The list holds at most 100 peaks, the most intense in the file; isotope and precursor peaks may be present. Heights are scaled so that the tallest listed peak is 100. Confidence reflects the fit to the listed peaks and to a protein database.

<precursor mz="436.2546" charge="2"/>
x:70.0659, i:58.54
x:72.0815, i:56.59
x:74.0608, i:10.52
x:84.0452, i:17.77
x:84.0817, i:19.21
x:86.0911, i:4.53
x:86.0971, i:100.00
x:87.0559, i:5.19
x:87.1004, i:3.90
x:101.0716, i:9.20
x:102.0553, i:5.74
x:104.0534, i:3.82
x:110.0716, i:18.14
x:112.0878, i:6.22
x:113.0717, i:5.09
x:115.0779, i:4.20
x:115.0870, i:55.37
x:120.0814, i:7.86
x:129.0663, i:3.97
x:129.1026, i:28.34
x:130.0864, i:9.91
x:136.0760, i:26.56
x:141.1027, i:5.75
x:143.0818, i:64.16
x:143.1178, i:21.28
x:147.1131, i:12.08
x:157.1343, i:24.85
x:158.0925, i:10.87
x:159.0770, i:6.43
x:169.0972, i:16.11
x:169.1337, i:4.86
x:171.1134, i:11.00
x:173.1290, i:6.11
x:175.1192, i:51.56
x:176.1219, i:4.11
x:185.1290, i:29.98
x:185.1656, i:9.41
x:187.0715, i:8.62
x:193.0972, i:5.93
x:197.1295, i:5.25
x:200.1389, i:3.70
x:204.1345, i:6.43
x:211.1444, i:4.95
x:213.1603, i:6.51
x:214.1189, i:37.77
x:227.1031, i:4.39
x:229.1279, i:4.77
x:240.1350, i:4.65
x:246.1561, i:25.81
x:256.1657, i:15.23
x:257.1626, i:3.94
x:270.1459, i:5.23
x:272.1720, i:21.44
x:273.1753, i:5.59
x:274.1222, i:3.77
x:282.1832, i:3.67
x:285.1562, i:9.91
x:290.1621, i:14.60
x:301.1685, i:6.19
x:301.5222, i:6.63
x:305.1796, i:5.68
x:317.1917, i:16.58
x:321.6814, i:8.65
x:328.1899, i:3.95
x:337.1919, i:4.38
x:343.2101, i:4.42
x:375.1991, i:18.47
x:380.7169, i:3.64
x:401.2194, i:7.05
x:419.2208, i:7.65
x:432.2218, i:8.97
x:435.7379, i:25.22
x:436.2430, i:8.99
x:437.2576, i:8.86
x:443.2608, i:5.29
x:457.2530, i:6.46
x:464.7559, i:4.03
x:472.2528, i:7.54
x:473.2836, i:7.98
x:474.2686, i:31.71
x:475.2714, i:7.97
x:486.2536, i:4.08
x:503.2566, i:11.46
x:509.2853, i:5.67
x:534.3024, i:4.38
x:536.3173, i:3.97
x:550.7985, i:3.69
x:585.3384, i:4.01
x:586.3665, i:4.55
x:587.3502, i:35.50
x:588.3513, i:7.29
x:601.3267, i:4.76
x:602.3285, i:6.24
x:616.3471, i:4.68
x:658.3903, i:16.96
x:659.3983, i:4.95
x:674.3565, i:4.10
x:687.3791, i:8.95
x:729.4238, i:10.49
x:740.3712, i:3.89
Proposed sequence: AAAALVEAR (confidence 0.99)
Monoisotopic mass: 870.4923 Da | Precursor mass error: +2.7 ppm | Bonds covered: 7 of 8 | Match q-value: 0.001 | Measured neutral mass: 870.495 Da | Residues whose order the peaks leave open: none
Annotation: 175.1192 [y1]; 246.1561 [y2]; 375.1991 [y3]; 474.2686 [y4]; 587.3502 [y5]; 658.3903 [y6]; 729.4238 [y7]; 143.0818 [b2]; 214.1189 [b3]; 285.1562 [b4]; 158.0925 [y1-NH3]; 229.1279 [y2-NH3]; 115.0870 [a2]; 257.1626 [a4]; 157.1343 [internal-AL-CO]; 185.1290 [internal-AL]; 185.1656 [internal-LV-CO]; 213.1603 [internal-LV]; 256.1657 [internal-AAL]; 72.0815 [immonium V]; 84.0452 [immonium E-H2O]; 86.0971 [immonium L/I]; 102.0553 [immonium E]; 112.0878 [immonium R-NH3]; 87.1004 [immonium L/I 13C]; 176.1219 [y1 13C]; 475.2714 [y4 13C]; 588.3513 [y5 13C]; 659.3983 [y6 13C]

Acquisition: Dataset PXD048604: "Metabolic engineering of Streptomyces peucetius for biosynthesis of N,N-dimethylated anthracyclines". The sample was prepared from Streptomyces peucetius subsp. caesius. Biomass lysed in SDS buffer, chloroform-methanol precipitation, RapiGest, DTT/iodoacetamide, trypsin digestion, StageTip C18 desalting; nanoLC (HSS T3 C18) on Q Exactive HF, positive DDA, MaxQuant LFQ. The protease used was trypsin. Note that the data were acquired on Q Exactive HF with HCD fragmentation.